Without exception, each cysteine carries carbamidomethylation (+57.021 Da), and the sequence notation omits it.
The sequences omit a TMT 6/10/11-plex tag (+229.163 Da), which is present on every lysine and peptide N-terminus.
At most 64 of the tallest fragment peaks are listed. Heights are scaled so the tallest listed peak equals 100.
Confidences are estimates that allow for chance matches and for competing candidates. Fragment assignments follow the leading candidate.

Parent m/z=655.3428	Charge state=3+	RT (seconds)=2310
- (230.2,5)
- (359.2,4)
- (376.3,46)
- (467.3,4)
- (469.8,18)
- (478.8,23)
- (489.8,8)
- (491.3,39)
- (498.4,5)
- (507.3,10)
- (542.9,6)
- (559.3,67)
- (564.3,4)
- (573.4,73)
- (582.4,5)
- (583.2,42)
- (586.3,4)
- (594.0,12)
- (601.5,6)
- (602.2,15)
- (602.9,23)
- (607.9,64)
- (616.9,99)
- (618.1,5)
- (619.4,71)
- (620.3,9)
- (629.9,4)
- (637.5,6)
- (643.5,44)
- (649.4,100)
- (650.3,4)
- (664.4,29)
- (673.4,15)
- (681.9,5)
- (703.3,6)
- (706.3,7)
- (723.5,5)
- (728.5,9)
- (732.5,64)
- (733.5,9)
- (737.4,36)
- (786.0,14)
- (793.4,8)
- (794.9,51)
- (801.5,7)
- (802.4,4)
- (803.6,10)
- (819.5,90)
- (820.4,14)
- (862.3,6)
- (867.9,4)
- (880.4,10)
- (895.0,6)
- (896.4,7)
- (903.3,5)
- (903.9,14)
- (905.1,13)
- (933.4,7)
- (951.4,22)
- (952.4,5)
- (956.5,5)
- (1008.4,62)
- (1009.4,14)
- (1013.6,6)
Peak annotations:
| m/z | ion |
|---|---|
| 376.3 | y1 |
| 491.3 | y2 |
| 619.4 | y3 |
| 732.5 | y4 |
| 819.5 | y5 |
| 956.5 | y6 |
| 478.8 | y6^2+ |
| 1013.6 | y7 |
| 507.3 | y7^2+ |
| 542.9 | y8^2+ |
| 586.3 | y9^2+ |
| 629.9 | y10^2+ |
| 703.3 | y11^2+ |
| 803.6 | y13^2+ |
| 559.3 | b3 |
| 706.3 | b4 |
| 793.4 | b5 |
| 880.4 | b6 |
| 951.4 | b7 |
| 1008.4 | b8 |
| 573.4 | b9^2+ |
| 616.9 | b10^2+ |
| 673.4 | b11^2+ |
| 737.4 | b12^2+ |
| 794.9 | b13^2+ |
| 602.2 | y3-17 |
| 801.5 | y5-18 |
| 862.3 | b6-18 |
| 933.4 | b7-18 |
| 467.3 | b7-18^2+ |
| 564.3 | b9-18^2+ |
| 607.9 | b10-18^2+ |
| 664.4 | b11-18^2+ |
| 728.5 | b12-18^2+ |
| 786.0 | b13-18^2+ |
| 649.4 | parent-18^3+ |
| 620.3 | y3 isotope |
| 733.5 | y4 isotope |
| 802.4 | y5-18 isotope |
| 820.4 | y5 isotope |
| 952.4 | b7 isotope |
| 1009.4 | b8 isotope |
Possible peptides:
  EAEFSSAGHSLQDK, probability 0.99
Theoretical neutral mass: 1963.0053 Da | Precursor mass error: +0.7 ppm | Source protein: Centrosomal protein of 85 kDa (CEP85, Q6P2H3) | Position in protein: 541-554 | Neutral mass: 1963.007 Da

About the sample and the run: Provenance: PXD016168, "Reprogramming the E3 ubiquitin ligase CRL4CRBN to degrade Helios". The material is from Homo sapiens. Experimental condition: run type: fraction series; strain: Jurkat; material: cells; health: T-cell acute lymphoblastic leukemia cell line; time: 4 hours; tmt channels: vehicle (DMSO) x3, ALV1 1 µM, ALV2 1 µM; fraction: 1. Protein cleavage by trypsin. Fragmentation: CID; instrument: Orbitrap Fusion Lumos. Low-resolution MS/MS; allow 0.5 m/z on fragment masses.